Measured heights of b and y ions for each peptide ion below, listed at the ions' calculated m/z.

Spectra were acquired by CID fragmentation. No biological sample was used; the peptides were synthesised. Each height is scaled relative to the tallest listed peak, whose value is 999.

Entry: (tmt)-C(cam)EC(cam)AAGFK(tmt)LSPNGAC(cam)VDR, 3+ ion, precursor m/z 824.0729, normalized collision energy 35
-----
390.201 | 67 "b1"
444.703 | 22 "y8 2+"
488.219 | 11 "y9 2+"
519.243 | 89 "b2"
544.761 | 22 "y10 2+"
549.245 | 22 "y4"
620.282 | 44 "y5"
677.304 | 166 "y6"
679.274 | 89 "b3"
691.852 | 544 "b8 2+"
723.390 | 100 "y11 2+"
748.394 | 433 "b9 2+"
750.311 | 166 "b4"
791.346 | 977 "y7"
796.924 | 278 "y12 2+"
860.954 | 111 "y14 2+"
878.370 | 78 "b6"
888.399 | 344 "y8"
896.472 | 111 "y15 2+"
897.458 | 122 "b12 2+"
925.968 | 67 "b13 2+"
961.487 | 166 "b14 2+"
975.431 | 244 "y9"
976.488 | 322 "y16 2+"
1025.438 | 89 "b7"
1041.009 | 111 "y17 2+"
1041.502 | 211 "b15 2+"
1088.515 | 144 "y10"
1091.036 | 55 "b16 2+"
1148.550 | 999 "b17 2+"
1382.696 | 22 "b8"
1495.780 | 22 "b9"
1582.812 | 22 "b10"
-----

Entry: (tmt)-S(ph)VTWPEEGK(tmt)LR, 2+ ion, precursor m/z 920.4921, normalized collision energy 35
-----
288.203 | 10 "y2"
397.169 | 30 "b1"
416.266 | 30 "y5 2+"
529.314 | 20 "y7 2+"
597.285 | 20 "b3"
622.353 | 20 "y8 2+"
645.461 | 20 "y3"
672.877 | 10 "y9 2+"
702.482 | 330 "y4"
722.411 | 100 "y10 2+"
783.364 | 140 "b4"
831.525 | 240 "y5"
833.436 | 20 "b10 2+"
880.417 | 490 "b5"
960.568 | 20 "y6"
1009.459 | 80 "b6"
1057.620 | 999 "y7"
1138.502 | 120 "b7"
1243.700 | 330 "y8"
1344.747 | 160 "y9"
1443.816 | 120 "y10"
1665.865 | 30 "b10"
-----

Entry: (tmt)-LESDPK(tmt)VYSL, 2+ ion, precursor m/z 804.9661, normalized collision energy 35
-----
343.254 | 40 "b1"
472.297 | 80 "b2"
559.329 | 30 "b3"
564.837 | 60 "b6 2+"
614.371 | 140 "b7 2+"
674.356 | 999 "b4"
695.903 | 180 "b8 2+"
739.419 | 220 "b9 2+"
935.576 | 699 "y6"
1050.603 | 20 "y7"
1137.635 | 50 "y8"
1266.678 | 30 "y9"
-----

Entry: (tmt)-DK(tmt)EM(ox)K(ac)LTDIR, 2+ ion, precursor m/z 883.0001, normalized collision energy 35
-----
288.203 | 969 "y2"
345.197 | 100 "b1"
403.230 | 30 "y3"
504.278 | 10 "y4"
617.362 | 40 "y5"
631.365 | 20 "b6 2+"
681.889 | 10 "b7 2+"
702.455 | 50 "b2"
710.905 | 829 "y9 2+"
739.402 | 120 "b8 2+"
787.467 | 100 "y6"
795.944 | 40 "b9 2+"
831.498 | 130 "b3"
934.503 | 80 "y7"
978.533 | 20 "b4"
1063.545 | 10 "y8"
1148.639 | 20 "b5"
1261.723 | 30 "b6"
1362.770 | 30 "b7"
1420.803 | 60 "y9"
1477.797 | 999 "b8"
1590.881 | 80 "b9"
-----

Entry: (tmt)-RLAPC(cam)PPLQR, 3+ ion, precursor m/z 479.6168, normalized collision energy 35
-----
175.119 | 250 "y1"
193.639 | 100 "b1 2+"
250.181 | 50 "b2 2+"
257.161 | 30 "y4 2+"
285.700 | 100 "b3 2+"
303.178 | 30 "y2"
305.687 | 250 "y5 2+"
334.226 | 80 "b4 2+"
386.271 | 40 "b1"
414.242 | 809 "b5 2+"
416.262 | 50 "y3"
434.229 | 110 "y7 2+"
462.768 | 250 "b6 2+"
469.747 | 20 "y8 2+"
499.355 | 20 "b2"
511.294 | 200 "b7 2+"
513.314 | 350 "y4"
526.289 | 10 "y9 2+"
567.836 | 679 "b8 2+"
570.393 | 80 "b3"
610.367 | 999 "y5"
631.866 | 989 "b9 2+"
667.445 | 20 "b4"
770.398 | 60 "y6"
827.476 | 70 "b5"
867.451 | 110 "y7"
938.488 | 40 "y8"
1134.666 | 20 "b8"
-----

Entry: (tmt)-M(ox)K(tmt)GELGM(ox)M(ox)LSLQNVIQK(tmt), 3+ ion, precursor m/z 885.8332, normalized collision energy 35
-----
376.276 | 290 "y1"
377.206 | 64 "b1"
460.767 | 64 "b4 2+"
504.334 | 322 "y2"
517.309 | 32 "b5 2+"
617.418 | 677 "y3"
619.338 | 97 "b7 2+"
692.856 | 97 "b8 2+"
716.487 | 226 "y4"
749.398 | 226 "b9 2+"
783.433 | 97 "y11 2+"
791.485 | 32 "b3"
792.914 | 193 "b10 2+"
811.944 | 999 "y12 2+"
830.530 | 451 "y5"
849.456 | 612 "b11 2+"
868.486 | 193 "y13 2+"
913.485 | 193 "b12 2+"
920.528 | 32 "b4"
958.588 | 290 "y6"
970.506 | 258 "b13 2+"
1020.041 | 161 "b14 2+"
1033.612 | 32 "b5"
1071.672 | 161 "y7"
1076.583 | 226 "b15 2+"
1140.612 | 161 "b16 2+"
1158.704 | 226 "y8"
1271.788 | 64 "y9"
-----

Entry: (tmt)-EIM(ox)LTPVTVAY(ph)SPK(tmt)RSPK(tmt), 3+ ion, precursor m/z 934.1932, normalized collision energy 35
-----
358.734 | 70 "y4 2+"
359.213 | 280 "b1"
376.276 | 400 "y1"
472.297 | 390 "b2"
473.328 | 509 "y2"
537.363 | 30 "y5 2+"
560.361 | 150 "y3"
585.890 | 340 "y6 2+"
619.332 | 200 "b3"
629.406 | 290 "y7 2+"
716.462 | 390 "y4"
732.416 | 190 "b4"
786.439 | 210 "y9 2+"
833.464 | 490 "b5"
835.973 | 220 "y10 2+"
886.497 | 999 "y11 2+"
936.031 | 120 "y12 2+"
984.558 | 579 "y13 2+"
1029.585 | 160 "b7"
1035.082 | 260 "y14 2+"
1043.059 | 230 "b14 2+"
1073.719 | 50 "y5"
1091.624 | 180 "y15 2+"
1121.110 | 200 "b15 2+"
1130.633 | 100 "b8"
1165.141 | 280 "y16 2+"
1170.772 | 70 "y6"
1213.152 | 140 "b17 2+"
1221.683 | 220 "y17 2+"
1229.701 | 80 "b9"
1257.804 | 210 "y7"
1300.738 | 90 "b10"
1500.834 | 50 "y8"
1543.768 | 30 "b11"
1571.871 | 20 "y9"
1630.800 | 30 "b12"
1670.939 | 10 "y10"
1771.987 | 40 "y11"
-----

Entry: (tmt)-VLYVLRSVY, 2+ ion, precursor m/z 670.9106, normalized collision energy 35
-----
281.150 | 20 "y2"
329.239 | 450 "b1"
368.182 | 10 "y3"
442.323 | 370 "b2"
487.323 | 809 "b6 2+"
506.795 | 20 "y8 2+"
524.283 | 120 "y4"
530.839 | 559 "b7 2+"
580.374 | 769 "b8 2+"
605.386 | 410 "b3"
637.367 | 150 "y5"
704.454 | 659 "b4"
736.435 | 230 "y6"
817.539 | 330 "b5"
899.499 | 549 "y7"
973.640 | 20 "b6"
1012.583 | 999 "y8"
1060.672 | 20 "b7"
1159.740 | 20 "b8"
-----

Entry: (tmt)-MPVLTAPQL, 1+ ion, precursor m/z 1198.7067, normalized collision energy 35
-----
357.213 | 20 "y3"
361.211 | 50 "b1"
458.263 | 20 "b2"
529.298 | 40 "y5"
557.332 | 120 "b3"
642.382 | 40 "y6"
670.416 | 220 "b4"
771.464 | 440 "b5"
838.503 | 140 "y8"
842.501 | 999 "b6"
939.553 | 20 "b7"
1067.612 | 160 "b8"
-----

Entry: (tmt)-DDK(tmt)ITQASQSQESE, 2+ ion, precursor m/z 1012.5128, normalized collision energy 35
-----
345.197 | 220 "b1"
460.224 | 240 "b2"
492.194 | 20 "y4"
579.226 | 30 "y5"
615.858 | 150 "b7 2+"
659.374 | 110 "b8 2+"
707.284 | 20 "y6"
723.404 | 240 "b9 2+"
766.920 | 180 "b10 2+"
782.904 | 20 "y12 2+"
794.316 | 50 "y7"
817.482 | 210 "b3"
830.949 | 330 "b11 2+"
840.418 | 50 "y13 2+"
865.353 | 220 "y8"
895.470 | 999 "b12 2+"
930.566 | 410 "b4"
938.986 | 559 "b13 2+"
993.412 | 50 "y9"
1031.614 | 40 "b5"
1094.460 | 30 "y10"
1159.672 | 220 "b6"
1230.709 | 220 "b7"
1317.741 | 90 "b8"
1445.800 | 110 "b9"
1532.832 | 50 "b10"
1564.802 | 200 "y12"
1660.891 | 20 "b11"
1679.828 | 160 "y13"
-----

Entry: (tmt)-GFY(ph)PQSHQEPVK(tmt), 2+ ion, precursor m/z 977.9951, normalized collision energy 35
-----
287.192 | 30 "b1"
376.276 | 500 "y1"
434.260 | 170 "b2"
475.344 | 60 "y2"
563.750 | 110 "b7 2+"
572.397 | 999 "y3"
591.327 | 30 "y8 2+"
627.779 | 50 "b8 2+"
639.854 | 60 "y9 2+"
677.290 | 539 "b3"
692.300 | 90 "b9 2+"
701.440 | 220 "y4"
740.827 | 30 "b10 2+"
761.369 | 50 "y10 2+"
774.343 | 40 "b4"
790.361 | 80 "b11 2+"
829.498 | 240 "y5"
834.903 | 60 "y11 2+"
902.401 | 230 "b5"
966.557 | 120 "y6"
989.433 | 20 "b6"
1053.589 | 170 "y7"
1126.492 | 120 "b7"
1181.648 | 20 "y8"
1254.551 | 270 "b8"
1278.700 | 549 "y9"
1383.593 | 739 "b9"
1480.646 | 20 "b10"
1521.730 | 60 "y10"
1579.714 | 280 "b11"
1668.798 | 40 "y11"
-----